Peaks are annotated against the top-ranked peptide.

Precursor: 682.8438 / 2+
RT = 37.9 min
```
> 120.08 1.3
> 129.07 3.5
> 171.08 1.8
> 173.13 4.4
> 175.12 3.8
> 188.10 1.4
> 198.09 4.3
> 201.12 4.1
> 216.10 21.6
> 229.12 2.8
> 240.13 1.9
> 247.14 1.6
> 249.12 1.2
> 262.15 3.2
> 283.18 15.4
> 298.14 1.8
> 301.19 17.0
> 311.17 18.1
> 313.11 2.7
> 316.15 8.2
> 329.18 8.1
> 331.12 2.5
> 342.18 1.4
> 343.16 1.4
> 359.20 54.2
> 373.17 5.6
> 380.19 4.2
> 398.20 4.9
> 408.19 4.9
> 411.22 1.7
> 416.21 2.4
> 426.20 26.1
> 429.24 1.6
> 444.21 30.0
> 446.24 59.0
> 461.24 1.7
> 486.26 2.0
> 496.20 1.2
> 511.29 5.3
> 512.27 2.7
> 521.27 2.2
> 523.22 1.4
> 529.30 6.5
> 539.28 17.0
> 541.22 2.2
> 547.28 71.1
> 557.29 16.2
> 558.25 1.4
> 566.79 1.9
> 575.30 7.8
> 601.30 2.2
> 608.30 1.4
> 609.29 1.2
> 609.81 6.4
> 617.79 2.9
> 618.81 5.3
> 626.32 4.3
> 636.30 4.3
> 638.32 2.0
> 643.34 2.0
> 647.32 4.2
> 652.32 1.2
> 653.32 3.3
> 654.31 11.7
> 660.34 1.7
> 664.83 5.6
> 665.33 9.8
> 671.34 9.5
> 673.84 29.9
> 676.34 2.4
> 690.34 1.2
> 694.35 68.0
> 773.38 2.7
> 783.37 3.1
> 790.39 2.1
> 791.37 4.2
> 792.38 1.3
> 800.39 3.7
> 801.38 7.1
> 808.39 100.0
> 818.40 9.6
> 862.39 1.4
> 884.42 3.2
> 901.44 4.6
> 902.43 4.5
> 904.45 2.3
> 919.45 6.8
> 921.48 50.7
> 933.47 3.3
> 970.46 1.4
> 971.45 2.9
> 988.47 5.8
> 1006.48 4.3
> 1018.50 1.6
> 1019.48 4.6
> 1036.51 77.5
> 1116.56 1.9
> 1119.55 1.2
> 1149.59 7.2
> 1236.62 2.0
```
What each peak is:
120.08 Imm-F
129.07 b2
173.13 internal SL-CO
175.12 y1
188.10 a3
198.09 b3-H2O
201.12 internal SL
216.10 b3
229.12 internal LD
249.12 internal FT
262.15 y2
298.14 internal SLD-H2O
301.19 a4
311.17 b4-H2O
316.15 internal SLD
329.18 b4
342.18 y3-NH3
343.16 internal DLN
359.20 y3
373.17 internal GSLD
416.21 a5
426.20 b5-H2O
429.24 internal SLDL
444.21 b5
446.24 y4
461.24 y8²⁺
529.30 a6
539.28 b6-H2O
547.28 y5
557.29 b6
566.79 y10-NH3²⁺
575.30 y10²⁺
609.81 y11-H2O²⁺
618.81 y11²⁺
638.32 y12-H2O²⁺
643.34 a7
647.32 y12²⁺
653.32 b7-H2O
654.31 b7-NH3
671.34 b7
673.84 prec-H2O²⁺
676.34 y6-H2O
694.35 y6
791.37 y7-NH3
800.39 b8-H2O
801.38 b8-NH3
808.39 y7
818.40 b8
901.44 b9-H2O
902.43 b9-NH3
904.45 y8-NH3
919.45 b9
921.48 y8
988.47 b10-H2O
1006.48 b10
1018.50 y9-H2O
1019.48 y9-NH3
1036.51 y9
1149.59 y10
1236.62 y11
Peptide: AGSLDLNFTSPSR [99%]
Chemical formula: C58H93N17O21
Share of listed intensity explained: 88%

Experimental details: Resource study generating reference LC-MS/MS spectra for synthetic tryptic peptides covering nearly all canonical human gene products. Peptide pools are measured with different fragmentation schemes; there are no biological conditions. The sample: run type: standard. These are HCD spectra. These are synthetic peptides, not a digest.